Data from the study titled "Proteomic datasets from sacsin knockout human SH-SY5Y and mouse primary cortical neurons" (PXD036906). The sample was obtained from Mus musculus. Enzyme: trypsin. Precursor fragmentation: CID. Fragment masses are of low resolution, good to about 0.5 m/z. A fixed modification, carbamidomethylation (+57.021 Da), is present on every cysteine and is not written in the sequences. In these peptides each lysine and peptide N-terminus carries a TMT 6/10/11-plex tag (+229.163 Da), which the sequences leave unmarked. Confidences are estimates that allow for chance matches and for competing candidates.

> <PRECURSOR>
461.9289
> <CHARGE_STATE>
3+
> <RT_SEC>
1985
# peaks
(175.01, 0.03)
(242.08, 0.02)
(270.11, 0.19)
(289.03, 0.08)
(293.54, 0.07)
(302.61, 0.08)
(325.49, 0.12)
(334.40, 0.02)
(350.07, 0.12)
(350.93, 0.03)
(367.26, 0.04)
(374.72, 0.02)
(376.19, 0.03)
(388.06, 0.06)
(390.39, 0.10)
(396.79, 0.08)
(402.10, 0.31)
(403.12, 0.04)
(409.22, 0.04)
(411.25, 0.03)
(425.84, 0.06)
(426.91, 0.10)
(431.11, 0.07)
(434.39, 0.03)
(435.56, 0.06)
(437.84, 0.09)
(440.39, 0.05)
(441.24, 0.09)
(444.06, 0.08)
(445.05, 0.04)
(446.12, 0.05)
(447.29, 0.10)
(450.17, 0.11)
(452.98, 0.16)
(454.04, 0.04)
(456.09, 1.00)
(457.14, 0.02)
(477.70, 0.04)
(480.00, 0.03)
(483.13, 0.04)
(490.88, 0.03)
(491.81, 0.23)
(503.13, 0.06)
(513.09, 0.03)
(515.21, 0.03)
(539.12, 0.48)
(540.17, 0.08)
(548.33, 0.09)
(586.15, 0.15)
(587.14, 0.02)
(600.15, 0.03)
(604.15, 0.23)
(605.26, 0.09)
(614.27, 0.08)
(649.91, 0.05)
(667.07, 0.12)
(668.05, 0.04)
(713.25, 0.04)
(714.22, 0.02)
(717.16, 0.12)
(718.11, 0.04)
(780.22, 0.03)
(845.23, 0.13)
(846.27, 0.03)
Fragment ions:
175.01	y1
289.03	y2
402.10	y3
539.12	y4
270.11	y4++
667.07	y5
780.22	y6
441.24	y7++
503.13	b2
604.15	b3
717.16	b4
845.23	b5
491.81	b6++
548.33	b7++
586.15	b3-H2O
350.07	b4-H2O++
456.09	precursor-H2O+++
403.12	y3 M+1
540.17	y4 M+1
587.14	b3-H2O M+1
668.05	y5 M+1
718.11	b4 M+1
846.27	b5 M+1
Ranked matches: {"CLTLQHLNR": "99%"}
Modifications: only the fixed ones; Monoisotopic mass: 1382.7655 Da; Mass error: -0.5 ppm; Bond coverage: 7 of 8; Species: Mus musculus; Measured neutral mass: 1382.765 Da